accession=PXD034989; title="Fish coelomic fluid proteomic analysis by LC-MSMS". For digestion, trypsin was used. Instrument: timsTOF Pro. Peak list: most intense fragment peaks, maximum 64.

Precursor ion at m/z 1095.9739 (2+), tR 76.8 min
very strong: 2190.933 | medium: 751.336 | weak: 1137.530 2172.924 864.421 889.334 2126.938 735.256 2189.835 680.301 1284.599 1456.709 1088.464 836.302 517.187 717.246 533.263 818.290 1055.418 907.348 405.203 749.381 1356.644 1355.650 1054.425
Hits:
1. GADSDASMTAFC(cam)LIAM(ox)QETR [99%]
Precursor mass error: -2.7 ppm | Share of listed intensity explained: 91% | Protein match: Complement C3-like (LOC116042833, A0A8C9WYS2) | Observed mass: 2189.933 Da
Fragment annotation:
ion	m/z
y3	405.203
b6	517.187
y4	533.263
y5	680.301
b8-H2O	717.246
b8	735.256
y6	751.336
b9-H2O	818.290
b9	836.302
y7	864.421
b10-H2O	889.334
b10	907.348
b11	1054.425
y9	1137.530
y10	1284.599
y11	1355.650
y11 isotope	1356.644
y12	1456.709
parent	2190.933